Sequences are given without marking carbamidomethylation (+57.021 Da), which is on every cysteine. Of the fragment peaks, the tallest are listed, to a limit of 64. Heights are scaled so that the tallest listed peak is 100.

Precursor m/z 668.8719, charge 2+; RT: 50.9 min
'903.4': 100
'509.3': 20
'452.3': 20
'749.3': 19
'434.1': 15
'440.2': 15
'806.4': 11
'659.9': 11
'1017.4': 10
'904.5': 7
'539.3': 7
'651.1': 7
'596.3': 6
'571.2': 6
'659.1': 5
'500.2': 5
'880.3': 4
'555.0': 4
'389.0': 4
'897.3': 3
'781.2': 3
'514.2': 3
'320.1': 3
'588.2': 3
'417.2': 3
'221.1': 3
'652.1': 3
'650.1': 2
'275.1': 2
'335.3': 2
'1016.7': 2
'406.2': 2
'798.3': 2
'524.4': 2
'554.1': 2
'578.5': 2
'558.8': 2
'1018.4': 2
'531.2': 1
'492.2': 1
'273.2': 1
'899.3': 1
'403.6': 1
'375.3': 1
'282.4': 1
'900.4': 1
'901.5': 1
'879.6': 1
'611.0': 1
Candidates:
- YGVNPGPIVGTTR[Label:13C(6)], 0.99
Modifications: a heavy SILAC label on R13; Elemental formula: C53[13C]6H95N17O18; Error: +3.8 ppm; Matched intensity: 83%; Backbone bonds with an ion: 7 of 12; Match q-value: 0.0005; Source protein: Lamina-associated polypeptide 2, isoforms alpha/zeta (Tmpo, Q61033); Location: 126-138; Organism: Mus musculus
Fragment matches:
440.2 → y4
539.3 → y5
749.3 → y7
806.4 → y8
903.4 → y9
452.3 → y9^2
1017.4 → y10
509.3 → y10^2
221.1 → b2
320.1 → b3
434.1 → b4
588.2 → b6
798.3 → b8
897.3 → b9
500.2 → y10-H2O^2
417.2 → b4-NH3
514.2 → b5-NH3
571.2 → b6-NH3
781.2 → b8-NH3
880.3 → b9-NH3
659.9 → parent-H2O^2
904.5 → y9+i
1018.4 → y10+i

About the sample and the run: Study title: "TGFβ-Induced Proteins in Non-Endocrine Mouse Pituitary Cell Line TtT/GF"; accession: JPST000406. The sample was sourced from Mus musculus. Sample details: strain: TtT/GF; material: cultured cells; silac mix: vehicle (light) and SB431542 TGFβ receptor I inhibitor (heavy); fraction: fraction 22. Proteolytic enzyme: trypsin. The data come from LTQ Orbitrap. Fragment masses are of low resolution, good to about 0.5 m/z.